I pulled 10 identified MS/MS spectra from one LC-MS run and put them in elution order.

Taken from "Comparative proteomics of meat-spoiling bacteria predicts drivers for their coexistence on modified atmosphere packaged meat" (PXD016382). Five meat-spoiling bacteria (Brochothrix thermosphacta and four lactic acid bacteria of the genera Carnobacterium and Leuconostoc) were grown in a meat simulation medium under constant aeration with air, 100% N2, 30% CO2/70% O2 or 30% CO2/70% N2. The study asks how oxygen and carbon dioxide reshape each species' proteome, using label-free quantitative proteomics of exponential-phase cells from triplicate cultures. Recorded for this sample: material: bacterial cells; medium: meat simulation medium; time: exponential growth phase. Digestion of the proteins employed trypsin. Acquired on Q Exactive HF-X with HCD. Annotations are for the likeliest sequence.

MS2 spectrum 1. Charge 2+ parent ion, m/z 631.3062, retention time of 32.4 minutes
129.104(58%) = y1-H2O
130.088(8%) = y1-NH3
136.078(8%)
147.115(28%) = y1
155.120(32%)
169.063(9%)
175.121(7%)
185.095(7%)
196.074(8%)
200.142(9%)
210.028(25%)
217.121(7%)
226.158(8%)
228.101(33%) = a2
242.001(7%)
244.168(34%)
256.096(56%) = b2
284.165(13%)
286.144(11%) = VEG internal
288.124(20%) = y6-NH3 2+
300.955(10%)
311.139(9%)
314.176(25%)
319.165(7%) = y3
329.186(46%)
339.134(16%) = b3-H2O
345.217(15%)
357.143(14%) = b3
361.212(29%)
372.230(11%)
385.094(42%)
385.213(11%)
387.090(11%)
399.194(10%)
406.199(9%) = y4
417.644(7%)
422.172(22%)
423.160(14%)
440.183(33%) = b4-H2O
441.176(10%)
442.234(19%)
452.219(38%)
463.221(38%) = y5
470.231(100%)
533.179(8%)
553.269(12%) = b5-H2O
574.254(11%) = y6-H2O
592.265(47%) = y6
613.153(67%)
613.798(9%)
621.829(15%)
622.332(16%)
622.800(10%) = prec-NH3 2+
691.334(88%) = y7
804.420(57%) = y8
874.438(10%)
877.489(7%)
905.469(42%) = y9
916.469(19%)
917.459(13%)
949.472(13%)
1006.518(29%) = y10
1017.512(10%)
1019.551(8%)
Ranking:
1. (+26)-DNTTIVEGSGDK	85%
Mods: an acetaldehyde adduct on the N-terminus
Bonds covered: 9 of 11

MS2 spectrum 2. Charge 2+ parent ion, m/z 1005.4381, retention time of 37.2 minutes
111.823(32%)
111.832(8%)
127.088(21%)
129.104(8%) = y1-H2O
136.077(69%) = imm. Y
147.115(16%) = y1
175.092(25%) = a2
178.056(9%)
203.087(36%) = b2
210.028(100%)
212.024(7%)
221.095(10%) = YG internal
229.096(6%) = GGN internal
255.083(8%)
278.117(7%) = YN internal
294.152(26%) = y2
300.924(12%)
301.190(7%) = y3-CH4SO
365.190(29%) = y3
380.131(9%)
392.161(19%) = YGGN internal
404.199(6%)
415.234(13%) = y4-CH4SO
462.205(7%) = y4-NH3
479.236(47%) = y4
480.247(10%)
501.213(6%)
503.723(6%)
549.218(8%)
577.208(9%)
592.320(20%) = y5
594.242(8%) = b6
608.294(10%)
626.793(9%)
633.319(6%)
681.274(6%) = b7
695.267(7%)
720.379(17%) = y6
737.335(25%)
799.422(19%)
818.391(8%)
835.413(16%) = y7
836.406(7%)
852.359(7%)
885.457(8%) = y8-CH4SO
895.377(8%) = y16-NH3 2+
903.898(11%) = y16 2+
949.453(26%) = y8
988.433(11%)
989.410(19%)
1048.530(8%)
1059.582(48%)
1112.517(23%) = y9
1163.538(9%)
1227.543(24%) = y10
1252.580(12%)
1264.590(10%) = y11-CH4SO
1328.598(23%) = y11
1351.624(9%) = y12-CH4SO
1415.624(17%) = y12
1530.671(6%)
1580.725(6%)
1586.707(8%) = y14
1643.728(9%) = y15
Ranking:
1. AMYGGNSTDYNDQLNAM(ox)K at M+1	99%
Mods: oxidation on M17
Formula: C82H125N23O32S2
Bonds covered: 15 of 17

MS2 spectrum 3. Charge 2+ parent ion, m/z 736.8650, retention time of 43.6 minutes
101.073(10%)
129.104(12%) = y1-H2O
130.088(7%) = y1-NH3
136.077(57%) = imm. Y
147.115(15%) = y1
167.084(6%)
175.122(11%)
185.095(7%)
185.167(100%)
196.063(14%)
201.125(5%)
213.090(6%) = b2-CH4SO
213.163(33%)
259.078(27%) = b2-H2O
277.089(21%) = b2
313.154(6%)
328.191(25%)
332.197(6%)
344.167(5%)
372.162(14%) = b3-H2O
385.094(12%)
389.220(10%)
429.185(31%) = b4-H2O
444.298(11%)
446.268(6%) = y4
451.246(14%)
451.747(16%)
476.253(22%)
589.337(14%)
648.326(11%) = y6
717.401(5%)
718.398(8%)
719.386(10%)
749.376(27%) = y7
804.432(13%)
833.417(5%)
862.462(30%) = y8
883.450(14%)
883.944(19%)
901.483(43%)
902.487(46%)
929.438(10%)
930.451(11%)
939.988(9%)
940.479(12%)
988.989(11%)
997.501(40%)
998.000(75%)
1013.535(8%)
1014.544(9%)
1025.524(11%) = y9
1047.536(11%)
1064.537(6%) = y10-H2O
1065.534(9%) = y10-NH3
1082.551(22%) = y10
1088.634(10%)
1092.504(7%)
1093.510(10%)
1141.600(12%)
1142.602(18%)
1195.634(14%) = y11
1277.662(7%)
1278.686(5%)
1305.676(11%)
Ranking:
1. EM(ox)LGYLTSDEAVK at M+1	99%
Mods: oxidation on M2
Formula: C63H102N14O24S
Bonds covered: 8 of 12

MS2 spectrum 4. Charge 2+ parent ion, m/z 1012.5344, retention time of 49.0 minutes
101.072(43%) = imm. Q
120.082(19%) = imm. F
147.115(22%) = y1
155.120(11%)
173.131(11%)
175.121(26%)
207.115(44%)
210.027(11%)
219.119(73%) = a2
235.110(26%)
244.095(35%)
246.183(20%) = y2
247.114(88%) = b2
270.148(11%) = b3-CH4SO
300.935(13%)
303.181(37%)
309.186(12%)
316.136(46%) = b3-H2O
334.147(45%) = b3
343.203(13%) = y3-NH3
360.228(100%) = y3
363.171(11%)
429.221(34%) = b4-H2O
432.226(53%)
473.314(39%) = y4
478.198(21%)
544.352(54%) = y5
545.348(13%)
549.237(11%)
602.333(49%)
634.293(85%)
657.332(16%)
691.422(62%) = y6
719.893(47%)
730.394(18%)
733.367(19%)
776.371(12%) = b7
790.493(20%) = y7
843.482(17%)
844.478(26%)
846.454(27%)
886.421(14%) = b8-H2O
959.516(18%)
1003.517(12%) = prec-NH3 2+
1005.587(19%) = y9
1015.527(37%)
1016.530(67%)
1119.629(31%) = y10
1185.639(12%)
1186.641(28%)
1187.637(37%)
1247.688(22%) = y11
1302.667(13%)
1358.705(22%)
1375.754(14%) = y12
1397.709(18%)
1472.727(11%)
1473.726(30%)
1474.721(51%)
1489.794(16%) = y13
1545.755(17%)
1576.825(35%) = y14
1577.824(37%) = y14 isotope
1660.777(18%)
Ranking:
1. M(ox)VSISNQQNSQVFAINVK at M+1	99%
Mods: oxidation on M1
Formula: C86H143N25O29S
Bonds covered: 15 of 17

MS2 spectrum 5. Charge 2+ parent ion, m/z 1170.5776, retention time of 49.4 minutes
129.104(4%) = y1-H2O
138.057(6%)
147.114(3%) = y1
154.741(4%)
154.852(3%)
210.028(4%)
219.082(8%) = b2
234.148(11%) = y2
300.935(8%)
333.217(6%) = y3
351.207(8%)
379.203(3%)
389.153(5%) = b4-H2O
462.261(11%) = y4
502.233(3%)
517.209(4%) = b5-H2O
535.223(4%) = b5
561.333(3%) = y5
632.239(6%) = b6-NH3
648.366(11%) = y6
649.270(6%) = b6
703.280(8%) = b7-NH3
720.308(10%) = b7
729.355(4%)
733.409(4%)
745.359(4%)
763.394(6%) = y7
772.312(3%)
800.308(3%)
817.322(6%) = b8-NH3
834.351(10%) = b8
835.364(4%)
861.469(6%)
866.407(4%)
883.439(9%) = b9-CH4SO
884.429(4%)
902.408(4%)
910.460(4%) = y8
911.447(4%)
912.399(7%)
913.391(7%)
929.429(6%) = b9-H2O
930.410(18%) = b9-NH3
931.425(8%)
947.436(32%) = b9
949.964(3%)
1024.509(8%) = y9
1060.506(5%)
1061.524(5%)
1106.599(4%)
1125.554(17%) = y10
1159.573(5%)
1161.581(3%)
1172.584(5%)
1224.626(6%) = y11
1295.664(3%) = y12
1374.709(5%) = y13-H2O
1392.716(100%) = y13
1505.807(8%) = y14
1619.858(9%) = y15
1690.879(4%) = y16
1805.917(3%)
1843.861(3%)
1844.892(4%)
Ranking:
1. AM(ox)STQNANIPAVTNFDSVEVSK at M+1	99%
Mods: oxidation on M2
Formula: C98H159N27O37S
Bonds covered: 18 of 21

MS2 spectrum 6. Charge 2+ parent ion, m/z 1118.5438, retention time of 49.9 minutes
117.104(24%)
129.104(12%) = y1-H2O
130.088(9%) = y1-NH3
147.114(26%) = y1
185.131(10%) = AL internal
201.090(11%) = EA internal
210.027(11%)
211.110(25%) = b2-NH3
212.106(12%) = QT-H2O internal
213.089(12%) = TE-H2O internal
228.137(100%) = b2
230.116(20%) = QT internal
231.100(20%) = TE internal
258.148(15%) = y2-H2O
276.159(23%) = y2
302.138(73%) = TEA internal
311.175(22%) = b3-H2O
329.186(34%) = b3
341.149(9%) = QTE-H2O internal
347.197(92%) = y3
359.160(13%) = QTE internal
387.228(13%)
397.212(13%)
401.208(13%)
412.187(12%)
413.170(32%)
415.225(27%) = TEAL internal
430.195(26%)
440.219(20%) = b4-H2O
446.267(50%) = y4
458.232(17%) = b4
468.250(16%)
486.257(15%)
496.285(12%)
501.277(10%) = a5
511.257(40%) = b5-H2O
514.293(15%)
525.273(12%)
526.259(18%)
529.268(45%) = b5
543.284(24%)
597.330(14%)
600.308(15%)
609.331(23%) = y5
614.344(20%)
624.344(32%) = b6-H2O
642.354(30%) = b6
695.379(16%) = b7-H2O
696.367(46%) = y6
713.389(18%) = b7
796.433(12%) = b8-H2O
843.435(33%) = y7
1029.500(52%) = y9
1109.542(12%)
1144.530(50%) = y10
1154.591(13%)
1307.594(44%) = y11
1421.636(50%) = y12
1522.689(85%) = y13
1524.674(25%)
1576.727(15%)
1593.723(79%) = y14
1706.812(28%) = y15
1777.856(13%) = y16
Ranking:
1. VQTEALATNYDGEFSYVAEK at M+1	99%
Mods: none
Formula: C99H147N23O36
Bonds covered: 17 of 19

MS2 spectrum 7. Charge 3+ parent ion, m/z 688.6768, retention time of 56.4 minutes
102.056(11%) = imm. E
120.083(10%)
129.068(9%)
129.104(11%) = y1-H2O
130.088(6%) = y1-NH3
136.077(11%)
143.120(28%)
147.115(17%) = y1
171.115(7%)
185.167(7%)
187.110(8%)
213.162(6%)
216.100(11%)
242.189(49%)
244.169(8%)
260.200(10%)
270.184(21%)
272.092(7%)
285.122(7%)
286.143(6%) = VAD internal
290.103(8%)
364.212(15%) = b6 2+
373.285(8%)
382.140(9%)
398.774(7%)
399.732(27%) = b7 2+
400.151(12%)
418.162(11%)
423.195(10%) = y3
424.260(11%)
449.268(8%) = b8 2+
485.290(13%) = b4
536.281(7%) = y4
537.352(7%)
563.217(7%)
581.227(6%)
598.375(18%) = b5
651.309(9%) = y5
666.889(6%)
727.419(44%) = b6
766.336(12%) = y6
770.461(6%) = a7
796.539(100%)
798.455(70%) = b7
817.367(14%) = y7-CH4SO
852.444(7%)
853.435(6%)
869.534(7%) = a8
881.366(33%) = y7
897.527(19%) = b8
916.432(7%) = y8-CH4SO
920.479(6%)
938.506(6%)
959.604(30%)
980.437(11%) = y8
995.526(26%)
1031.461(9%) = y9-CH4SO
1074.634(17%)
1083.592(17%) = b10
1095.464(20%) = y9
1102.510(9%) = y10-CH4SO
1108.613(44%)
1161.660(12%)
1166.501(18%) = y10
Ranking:
1. RNTLIEAVADVDDDLM(ox)EK at M+1	99%
Mods: oxidation on M16
Formula: C85H143N23O34S
Bonds covered: 13 of 17

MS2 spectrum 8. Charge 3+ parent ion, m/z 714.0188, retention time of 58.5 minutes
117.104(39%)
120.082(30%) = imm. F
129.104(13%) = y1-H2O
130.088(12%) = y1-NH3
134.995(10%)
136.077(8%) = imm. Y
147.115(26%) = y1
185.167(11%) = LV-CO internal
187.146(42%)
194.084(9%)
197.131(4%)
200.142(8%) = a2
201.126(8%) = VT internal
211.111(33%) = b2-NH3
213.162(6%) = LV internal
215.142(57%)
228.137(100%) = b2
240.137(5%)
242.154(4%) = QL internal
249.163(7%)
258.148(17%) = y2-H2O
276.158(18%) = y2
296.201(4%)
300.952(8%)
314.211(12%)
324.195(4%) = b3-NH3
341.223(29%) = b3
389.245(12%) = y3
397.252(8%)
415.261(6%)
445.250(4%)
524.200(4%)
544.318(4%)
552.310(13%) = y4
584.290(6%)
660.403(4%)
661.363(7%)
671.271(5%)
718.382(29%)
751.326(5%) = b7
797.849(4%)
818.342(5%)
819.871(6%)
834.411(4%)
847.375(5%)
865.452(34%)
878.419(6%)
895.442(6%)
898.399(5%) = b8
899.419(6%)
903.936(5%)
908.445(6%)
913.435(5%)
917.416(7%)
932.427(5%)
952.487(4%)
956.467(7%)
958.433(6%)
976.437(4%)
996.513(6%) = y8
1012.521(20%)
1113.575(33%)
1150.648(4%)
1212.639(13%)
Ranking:
1. VQLVGDDFFVTNTQYLEK plus an aluminium ion in place of three protons (+23.958 Da), site not determined	90%

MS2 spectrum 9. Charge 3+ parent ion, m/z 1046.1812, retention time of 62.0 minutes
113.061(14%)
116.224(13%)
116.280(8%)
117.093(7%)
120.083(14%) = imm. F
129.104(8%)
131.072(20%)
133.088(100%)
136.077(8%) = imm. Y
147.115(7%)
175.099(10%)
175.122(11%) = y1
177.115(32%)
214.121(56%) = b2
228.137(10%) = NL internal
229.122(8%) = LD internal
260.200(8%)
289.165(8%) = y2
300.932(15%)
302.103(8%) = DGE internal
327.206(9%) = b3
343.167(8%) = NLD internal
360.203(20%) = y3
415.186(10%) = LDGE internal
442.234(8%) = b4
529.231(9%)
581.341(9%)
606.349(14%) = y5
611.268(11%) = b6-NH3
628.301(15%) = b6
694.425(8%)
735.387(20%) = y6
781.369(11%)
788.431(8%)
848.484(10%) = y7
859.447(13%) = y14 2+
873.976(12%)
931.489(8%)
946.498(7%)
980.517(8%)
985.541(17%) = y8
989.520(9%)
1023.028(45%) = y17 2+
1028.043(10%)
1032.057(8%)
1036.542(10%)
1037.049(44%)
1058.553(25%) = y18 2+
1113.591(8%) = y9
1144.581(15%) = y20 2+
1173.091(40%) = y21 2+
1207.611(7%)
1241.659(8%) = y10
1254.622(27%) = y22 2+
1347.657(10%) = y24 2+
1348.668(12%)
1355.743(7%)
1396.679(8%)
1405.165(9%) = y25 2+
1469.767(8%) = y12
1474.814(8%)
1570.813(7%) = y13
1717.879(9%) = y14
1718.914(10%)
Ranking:
1. VNLDGEYGGDAPMVFTDLQQHIEFVANR at M+1	99%
Mods: none
Formula: C138H207N37O45S
Bonds covered: 20 of 27

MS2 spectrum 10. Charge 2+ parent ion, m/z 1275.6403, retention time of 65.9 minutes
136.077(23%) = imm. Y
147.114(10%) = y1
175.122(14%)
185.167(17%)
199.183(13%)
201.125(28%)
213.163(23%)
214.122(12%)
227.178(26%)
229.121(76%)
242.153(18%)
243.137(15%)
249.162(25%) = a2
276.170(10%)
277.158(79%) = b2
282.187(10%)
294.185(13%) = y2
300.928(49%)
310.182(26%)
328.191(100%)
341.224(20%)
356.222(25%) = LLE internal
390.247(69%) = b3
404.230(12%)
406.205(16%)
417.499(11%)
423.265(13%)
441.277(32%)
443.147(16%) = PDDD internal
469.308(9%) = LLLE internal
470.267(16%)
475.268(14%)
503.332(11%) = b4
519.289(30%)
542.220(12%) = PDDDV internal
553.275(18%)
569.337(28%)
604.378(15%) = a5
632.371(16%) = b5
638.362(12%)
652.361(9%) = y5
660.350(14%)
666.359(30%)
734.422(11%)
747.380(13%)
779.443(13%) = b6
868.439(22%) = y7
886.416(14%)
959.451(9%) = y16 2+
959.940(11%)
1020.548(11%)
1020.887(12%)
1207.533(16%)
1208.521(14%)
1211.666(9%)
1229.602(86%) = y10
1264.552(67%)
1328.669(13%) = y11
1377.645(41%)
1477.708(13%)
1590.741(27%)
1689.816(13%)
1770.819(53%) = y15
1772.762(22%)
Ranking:
1. YLLLEFPDDDVPTYSENMIFK at M+1	90%
Mods: none
Formula: C119H173N23O37S
Bonds covered: 11 of 20